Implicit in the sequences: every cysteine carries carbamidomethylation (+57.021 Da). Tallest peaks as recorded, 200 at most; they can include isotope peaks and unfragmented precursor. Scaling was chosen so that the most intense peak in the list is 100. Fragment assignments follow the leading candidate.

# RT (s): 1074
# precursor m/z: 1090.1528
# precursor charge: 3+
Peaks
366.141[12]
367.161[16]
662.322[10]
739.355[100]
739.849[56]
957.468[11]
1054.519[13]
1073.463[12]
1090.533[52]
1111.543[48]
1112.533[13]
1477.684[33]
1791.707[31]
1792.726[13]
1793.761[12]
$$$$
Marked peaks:
  957.468 y10
  1054.519 y11
  1111.543 y12
  662.322 y14^2
  1477.684 y16
  739.355 y16^2
  1791.707 b20
  367.161 int(PGPD)
Assignment: GPAGP(+15.99)P(+15.99)GGPGDKGDP(+15.99)GEDGQPGPDGPP(+15.99)GPAGTTGQR
Confidence in the match: doubtful, 10%
Other possibilities: GP(+15.99)AGPP(+15.99)GGPGDKGDP(+15.99)GEDGQPGPDGPP(+15.99)GPAGTTGQR (doubtful, 10%); GPAGP(+15.99)P(+15.99)GGP(+15.99)GDKGDPGEDGQPGPDGPP(+15.99)GPAGTTGQR (doubtful, 10%); GP(+15.99)AGPP(+15.99)GGP(+15.99)GDKGDPGEDGQPGPDGPP(+15.99)GPAGTTGQR (doubtful, 10%); another sequence or form (tentative, 60%)
The peaks do not settle the modification site.
Neutral mass: 3267.437 Da

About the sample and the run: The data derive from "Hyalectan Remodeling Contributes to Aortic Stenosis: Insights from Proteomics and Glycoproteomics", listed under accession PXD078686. The sample derives from Homo sapiens. Human aortic valve leaflets from heart transplant donors (controls) and from patients with calcific aortic valve disease, the latter split into noncalcified and calcified regions, were profiled by extracellular matrix proteomics to study hyalectan remodelling. This dataset holds the guanidine hydrochloride (core matrisome) extracts. The sample: material: aortic valve leaflet; extract: 4 M guanidine hydrochloride extract (core matrisome), deglycosylated. The peptides come from proteins digested with trypsin. Fragmentation was carried out by HCD, with Q Exactive HF as the instrument.